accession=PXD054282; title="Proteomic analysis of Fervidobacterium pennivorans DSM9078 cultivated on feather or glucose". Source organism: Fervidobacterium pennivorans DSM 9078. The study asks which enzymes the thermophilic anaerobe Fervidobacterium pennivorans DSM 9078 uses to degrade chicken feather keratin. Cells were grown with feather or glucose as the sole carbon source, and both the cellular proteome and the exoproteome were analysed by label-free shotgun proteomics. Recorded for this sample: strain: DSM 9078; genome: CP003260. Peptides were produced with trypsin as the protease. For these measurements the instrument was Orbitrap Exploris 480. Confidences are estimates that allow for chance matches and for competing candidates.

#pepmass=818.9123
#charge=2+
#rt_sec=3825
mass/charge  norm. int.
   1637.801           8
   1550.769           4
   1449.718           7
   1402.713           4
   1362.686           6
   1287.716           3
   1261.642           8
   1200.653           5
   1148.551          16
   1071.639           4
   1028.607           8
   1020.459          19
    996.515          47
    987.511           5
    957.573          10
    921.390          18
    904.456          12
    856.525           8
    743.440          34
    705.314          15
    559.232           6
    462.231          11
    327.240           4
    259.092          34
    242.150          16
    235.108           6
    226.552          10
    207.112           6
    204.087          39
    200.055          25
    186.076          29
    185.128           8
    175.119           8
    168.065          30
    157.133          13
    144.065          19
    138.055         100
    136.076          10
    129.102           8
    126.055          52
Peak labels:
| m/z | ion |
|---|---|
| 175.119 | y1 +R |
| 743.440 | y7 |
| 856.525 | y8 +I |
| 957.573 | y9 +T |
| 1028.607 | y10 +A |
| 1200.653 | y12 +GD |
| 1402.713 | y14 +SD |
| 235.108 | b2 +YA |
| 207.112 | a2 |
| 136.076 | imm Y |
ID: YASDGDATIPSAIISR 0.90
Molecular formula: C70H113N19O26; Calculated mass: 1635.8104 Da; Explained intensity: 15%; Source protein: Tail specific protease domain-containing protein (Ferpe_0576, H9UB15); Residues: 262-277; Observed mass: 1635.810 Da; Order not fixed by the main ion series: Y1-A2, S3-D4, G5-D6, P10-S15